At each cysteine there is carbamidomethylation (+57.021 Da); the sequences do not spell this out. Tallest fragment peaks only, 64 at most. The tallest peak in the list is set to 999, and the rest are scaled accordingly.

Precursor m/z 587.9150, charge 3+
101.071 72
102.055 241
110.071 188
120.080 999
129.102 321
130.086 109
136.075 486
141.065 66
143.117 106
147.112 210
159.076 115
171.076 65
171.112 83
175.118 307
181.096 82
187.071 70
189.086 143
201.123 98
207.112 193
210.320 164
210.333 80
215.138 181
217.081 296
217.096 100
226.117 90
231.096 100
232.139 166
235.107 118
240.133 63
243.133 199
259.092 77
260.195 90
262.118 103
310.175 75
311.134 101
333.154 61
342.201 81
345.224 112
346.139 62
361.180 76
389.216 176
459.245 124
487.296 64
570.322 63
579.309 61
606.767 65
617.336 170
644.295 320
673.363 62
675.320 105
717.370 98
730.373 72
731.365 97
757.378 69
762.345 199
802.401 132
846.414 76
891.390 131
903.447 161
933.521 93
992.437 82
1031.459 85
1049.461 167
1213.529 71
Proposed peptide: FSEGEYGTESSEFHR - near certain, 99%
Modified residues: none
Chemical formula: C76H104N20O29
Intensity explained: 40%
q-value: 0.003
From protein: Heat shock protein beta-6-like (LOC116303826, A0A6P8IQR8)
Measured neutral mass: 1760.723 Da
Specificity: one end was not made by the enzyme
Ions assigned:
101.071 72 none
102.055 241 imm(E)
110.071 188 imm(H)
120.080 999 imm(F)
129.102 321 none
130.086 109 none
136.075 486 imm(Y)
141.065 66 none
143.117 106 none
147.112 210 none
159.076 115 none
171.076 65 none
171.112 83 none
175.118 307 y1
181.096 82 none
187.071 70 none
189.086 143 none
201.123 98 none
207.112 193 a2
210.320 164 none
210.333 80 none
215.138 181 none
217.081 296 none
217.096 100 b2-H2O
226.117 90 none
231.096 100 none
232.139 166 none
235.107 118 b2
240.133 63 none
243.133 199 none
259.092 77 none
260.195 90 none
262.118 103 none
310.175 75 none
311.134 101 none
333.154 61 none
342.201 81 none
345.224 112 none
346.139 62 b3-H2O
361.180 76 none
389.216 176 none
459.245 124 y3
487.296 64 none
570.322 63 none
579.309 61 none
606.767 65 y10^2
617.336 170 none
644.295 320 none
673.363 62 none
675.320 105 y5
717.370 98 none
730.373 72 none
731.365 97 none
757.378 69 none
762.345 199 y6
802.401 132 none
846.414 76 none
891.390 131 y7
903.447 161 none
933.521 93 none
992.437 82 y8
1031.459 85 y9-H2O
1049.461 167 y9
1213.529 71 none

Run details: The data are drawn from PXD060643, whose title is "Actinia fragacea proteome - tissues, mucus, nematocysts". Biological source: Actinia fragacea. Conditions of this sample: extract: SDT buffer protein extract, trypsin digest. Proteins were subjected to digestion with trypsin. Spectra from Q Exactive HF, fragmentation method HCD.